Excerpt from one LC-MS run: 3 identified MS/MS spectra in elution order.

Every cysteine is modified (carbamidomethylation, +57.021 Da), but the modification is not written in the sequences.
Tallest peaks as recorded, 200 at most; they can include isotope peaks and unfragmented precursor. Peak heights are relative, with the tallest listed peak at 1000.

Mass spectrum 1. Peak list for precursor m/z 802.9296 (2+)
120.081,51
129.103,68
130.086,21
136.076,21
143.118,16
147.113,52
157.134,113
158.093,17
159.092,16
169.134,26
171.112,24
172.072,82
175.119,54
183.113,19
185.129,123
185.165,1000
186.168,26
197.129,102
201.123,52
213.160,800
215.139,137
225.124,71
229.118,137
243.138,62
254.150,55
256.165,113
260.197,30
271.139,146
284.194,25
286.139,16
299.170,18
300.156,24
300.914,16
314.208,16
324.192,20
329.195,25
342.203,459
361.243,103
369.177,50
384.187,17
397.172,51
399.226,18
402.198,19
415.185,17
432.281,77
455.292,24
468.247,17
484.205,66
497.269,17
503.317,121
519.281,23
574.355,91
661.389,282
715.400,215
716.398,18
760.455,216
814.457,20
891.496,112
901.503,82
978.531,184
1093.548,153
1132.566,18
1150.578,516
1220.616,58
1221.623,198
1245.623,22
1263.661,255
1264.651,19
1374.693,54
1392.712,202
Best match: IVELGDSMVSAAATLK
Estimated probability: 0.99
Peak labels: 129.103 -> y1-H2O+; 130.086 -> y1-NH3+; 143.118 -> LG-CO internal; 147.113 -> y1+; 171.112 -> LG internal; 185.165 -> a2+; 186.168 -> a2+ isotope; 197.129 -> TL-H2O internal; 201.123 -> VE-CO internal; 213.160 -> b2+; 215.139 -> TL internal; 229.118 -> VE internal; 260.197 -> y2+; 286.139 -> LGD internal; 300.156 -> ELG internal; 314.208 -> a3+; 324.192 -> b3-H2O+; 342.203 -> b3+; 361.243 -> y3+; 399.226 -> VELG internal; 415.185 -> ELGD internal; 432.281 -> y4+; 455.292 -> b4+; 503.317 -> y5+; 574.355 -> y6+; 661.389 -> y7+; 760.455 -> y8+; 891.496 -> y9+; 978.531 -> y10+; 1093.548 -> y11+; 1132.566 -> y12-H2O+; 1150.578 -> y12+; 1263.661 -> y13+; 1374.693 -> y14-H2O+; 1392.712 -> y14+

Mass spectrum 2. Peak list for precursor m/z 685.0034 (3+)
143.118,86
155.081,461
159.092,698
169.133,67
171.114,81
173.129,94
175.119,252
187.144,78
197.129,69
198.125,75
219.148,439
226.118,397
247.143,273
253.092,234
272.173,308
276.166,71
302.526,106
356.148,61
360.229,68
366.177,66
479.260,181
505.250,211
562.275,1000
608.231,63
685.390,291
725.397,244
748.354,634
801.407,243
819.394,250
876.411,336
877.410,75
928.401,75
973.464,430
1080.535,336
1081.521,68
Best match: FVLLHDPEEPGAWGGSWR
Estimated probability: 0.99
Peak labels: 155.081 -> PG internal; 159.092 -> W immonium; 175.119 -> y1+; 219.148 -> a2+; 226.118 -> PGA internal; 247.143 -> b2+; 253.092 -> HD internal; 356.148 -> PEE internal; 360.229 -> b3+; 366.177 -> LHD internal; 479.260 -> LLHD internal; 505.250 -> y4+; 562.275 -> y5+; 725.397 -> b6+; 748.354 -> y6+; 819.394 -> y7+; 876.411 -> y8+; 877.410 -> y8+ isotope; 973.464 -> y9+; 1080.535 -> b9+

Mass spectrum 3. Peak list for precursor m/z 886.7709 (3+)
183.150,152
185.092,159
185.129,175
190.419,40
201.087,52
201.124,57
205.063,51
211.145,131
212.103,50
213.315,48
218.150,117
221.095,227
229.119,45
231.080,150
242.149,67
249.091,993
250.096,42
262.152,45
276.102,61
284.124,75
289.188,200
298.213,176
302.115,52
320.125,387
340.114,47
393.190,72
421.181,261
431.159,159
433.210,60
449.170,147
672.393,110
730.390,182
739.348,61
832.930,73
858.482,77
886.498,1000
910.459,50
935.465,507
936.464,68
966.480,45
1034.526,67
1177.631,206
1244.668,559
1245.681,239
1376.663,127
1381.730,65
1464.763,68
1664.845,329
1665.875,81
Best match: M[+15.9949]TAEGFDLLPGEHPIVPVMFGDAAK
Estimated probability: 0.90
Peak labels: 183.150 -> LP-CO internal; 185.092 -> b2-CH4SO+; 201.087 -> AE internal; 201.124 -> y2-NH3+; 211.145 -> LP internal; 218.150 -> y2+; 221.095 -> a2+; 229.119 -> DL internal; 231.080 -> b2-H2O+; 249.091 -> b2+; 250.096 -> b2+ isotope; 284.124 -> PGE internal; 289.188 -> y3+; 302.115 -> b3-H2O+; 320.125 -> b3+; 421.181 -> PGEH internal; 431.159 -> b4-H2O+; 433.210 -> GFDL internal; 449.170 -> b4+; 739.348 -> y7+; 832.930 -> y16++; 935.465 -> y9+; 936.464 -> y9+ isotope; 1034.526 -> y10+; 1244.668 -> y12+; 1245.681 -> y12+ isotope; 1381.730 -> y13+; 1664.845 -> y16+

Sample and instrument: The sample material stems from Microbacterium sp. The study examines the proteome of Microbacterium sp. HG3 exposed to 10 µM uranyl nitrate compared with unexposed control cultures. Samples were taken 30 min, 4 h and 24 h after exposure, and spectra were searched against a protein database derived from the strain's complete genome. Recorded for this sample: strain: HG3. The proteins had been digested by trypsin. Source instrument: Q Exactive HF.